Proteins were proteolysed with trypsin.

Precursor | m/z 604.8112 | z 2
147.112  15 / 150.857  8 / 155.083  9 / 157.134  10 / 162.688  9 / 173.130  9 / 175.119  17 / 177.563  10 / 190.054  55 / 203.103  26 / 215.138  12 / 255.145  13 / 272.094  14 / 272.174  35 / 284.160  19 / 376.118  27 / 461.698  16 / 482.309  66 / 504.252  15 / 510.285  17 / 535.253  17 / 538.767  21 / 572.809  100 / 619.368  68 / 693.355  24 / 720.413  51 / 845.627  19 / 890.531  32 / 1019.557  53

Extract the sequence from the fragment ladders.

Given a precursor m/z of 604.8112 and a charge of 2+, the neutral mass equals 1207.608 Da.

y ladder (C-terminus first), start = water + proton (19.018):
y1 175.119: +156.101 = R
y2 272.174: +97.055 = P
y4 482.309: +210.135 = possibly L/I + P (order not shown)
y5 619.368: +137.059 = H
y6 720.413: +101.045 = T
y8 890.531: +170.118 = possibly A + V, or G + L/I (order not shown)
y9 1019.557: +129.026 = E
Going from the last y ion to the whole peptide (MH+): 189.06 = M(+15.99) with the terminal +42.01

Series: b; read from: N-terminus; start: a proton (1.007):
b1 190.054: +189.047 = M(+15.99) with the terminal +42.01
b(n) 376.118: +186.064 = possibly W, or A + D, or E + G (order not shown)

The complement of y 890.531 lies 57.03 from b 376.118: G
The complement of y 720.413 lies 113.09 from b 376.118: L/I

Together the steps give [Acetyl]-M[Oxidation]EGLTH[210.135 Da]PR, with each open stretch written as its mass. L is written for L/I.

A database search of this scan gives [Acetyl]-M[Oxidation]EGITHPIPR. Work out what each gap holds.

The gap of 210.135 is PI, calculated 210.137.
Calculated mass 1207.602 Da; observed 1207.608 Da.

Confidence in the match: 0.99
Peaks accounted for: 175.119 is y1, 190.054 is b1, 215.138 is int IT, 255.145 is y2-NH3, 272.174 is y2, 376.118 is b3, 482.309 is y4, 510.285 is y9++, 572.809 is parent-CH4SO++, 619.368 is y5, 720.413 is y6, 890.531 is y8, 1019.557 is y9